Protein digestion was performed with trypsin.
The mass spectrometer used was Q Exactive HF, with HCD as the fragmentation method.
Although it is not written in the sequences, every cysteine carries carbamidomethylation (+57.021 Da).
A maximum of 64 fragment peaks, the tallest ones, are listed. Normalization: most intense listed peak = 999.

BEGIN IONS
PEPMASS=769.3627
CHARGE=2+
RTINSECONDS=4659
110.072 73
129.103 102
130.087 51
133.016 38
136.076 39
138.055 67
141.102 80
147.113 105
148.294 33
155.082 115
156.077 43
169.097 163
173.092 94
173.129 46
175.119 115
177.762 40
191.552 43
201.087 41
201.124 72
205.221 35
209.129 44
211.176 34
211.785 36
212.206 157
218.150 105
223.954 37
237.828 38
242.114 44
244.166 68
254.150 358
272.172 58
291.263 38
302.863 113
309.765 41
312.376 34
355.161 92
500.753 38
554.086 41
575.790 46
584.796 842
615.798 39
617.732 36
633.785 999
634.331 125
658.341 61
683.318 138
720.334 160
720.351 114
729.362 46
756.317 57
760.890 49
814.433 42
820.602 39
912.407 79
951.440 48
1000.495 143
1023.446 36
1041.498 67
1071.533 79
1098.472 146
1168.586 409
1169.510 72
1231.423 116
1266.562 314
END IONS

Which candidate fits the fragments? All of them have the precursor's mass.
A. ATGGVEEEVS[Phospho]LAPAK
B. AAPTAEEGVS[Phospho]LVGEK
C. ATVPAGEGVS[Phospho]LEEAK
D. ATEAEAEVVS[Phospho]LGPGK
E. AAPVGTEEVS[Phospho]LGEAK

(C)

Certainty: almost certain, 99%
Peak assignments: 633.79: y12++ | 584.80: y12-H3PO4++ | 1168.59: y12-H3PO4 | 254.15: b3-H2O | 1266.56: y12 | 169.10: int(PA) | 1098.47: y10 | 1000.50: y10-H3PO4 | 683.32: y13++ | 634.33: y13-H3PO4++ | 155.08: b2-H2O | 147.11: y1 | 218.15: y2 | 129.10: y1-H2O | 173.09: b2 | 355.16: int(PAGE) | 141.10: int(PA-CO) | 1071.53: y11-H3PO4 | 912.41: y8 | 1169.51: y11 | 201.12: y2-NH3 | 244.17: a3 | 658.34: y6-H3PO4 | 756.32: y6 | 130.09: y1-NH3 | 814.43: y8-H3PO4 | 201.09: int(EA) | 500.75: y10-H3PO4++ | 1023.45: y9-H2O